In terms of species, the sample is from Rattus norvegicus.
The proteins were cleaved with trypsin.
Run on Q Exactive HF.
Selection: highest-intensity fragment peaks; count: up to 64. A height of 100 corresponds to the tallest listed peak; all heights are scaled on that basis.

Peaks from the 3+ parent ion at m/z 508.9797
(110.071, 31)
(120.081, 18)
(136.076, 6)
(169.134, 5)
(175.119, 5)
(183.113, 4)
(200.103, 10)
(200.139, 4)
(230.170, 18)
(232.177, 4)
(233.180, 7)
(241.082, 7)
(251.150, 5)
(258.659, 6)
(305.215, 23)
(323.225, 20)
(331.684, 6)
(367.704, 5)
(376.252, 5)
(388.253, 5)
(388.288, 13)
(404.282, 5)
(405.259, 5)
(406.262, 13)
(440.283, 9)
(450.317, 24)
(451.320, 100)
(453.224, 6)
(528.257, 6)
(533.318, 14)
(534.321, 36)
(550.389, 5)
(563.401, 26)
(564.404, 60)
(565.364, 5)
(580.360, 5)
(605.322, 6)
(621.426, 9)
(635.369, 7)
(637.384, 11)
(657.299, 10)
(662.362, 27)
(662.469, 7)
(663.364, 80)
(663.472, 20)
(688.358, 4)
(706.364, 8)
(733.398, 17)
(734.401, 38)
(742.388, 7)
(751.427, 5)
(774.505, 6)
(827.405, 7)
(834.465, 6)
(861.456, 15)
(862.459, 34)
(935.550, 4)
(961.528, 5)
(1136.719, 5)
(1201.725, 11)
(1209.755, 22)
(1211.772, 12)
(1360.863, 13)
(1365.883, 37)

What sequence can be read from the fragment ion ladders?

The uncharged mass of the precursor at m/z 508.9797 (3+) is 1523.917 Da.

The y ions, taken from the C-terminus, build up from water plus a proton (19.018):
y1 451.320: +432.302 = K(+304.21)
y2 564.404: +113.084 = L/I
y3 663.472: +99.068 = V
From the final y ion to the whole peptide (MH+): 861.45 = an unassigned stretch

b ladder as read from the N-terminus, with a proton (1.007) as the base:
b1 406.262: +405.255 = T with the terminal +304.21
b2 534.321: +128.059 = Q
b3 663.364: +129.043 = E
b4 734.401: +71.037 = A
b5 862.459: +128.058 = Q
b6 961.528: +99.069 = V
Last b ion to whole peptide (MH+, less water): 545.39 = a gap (could be K(+304.21) + L/I, in either order)

Assigned peptide (tmtpro)-TQEAQVLK(tmtpro), theoretical mass 1523.917 Da. The mass differences alone cannot distinguish L from I.

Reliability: 99%
Assigned peaks: {"y1+": 451.320, "b3+": 663.364, "y2+": 564.404, "b4+": 734.401, "b2+": 534.321, "b5+": 862.459, "cleaved tag": 305.215, "y3+": 663.472, "b1+": 406.262, "AQ internal": 200.103, "a3+": 635.369, "a5+": 834.465, "y4-NH3+": 774.505, "b6+": 961.528}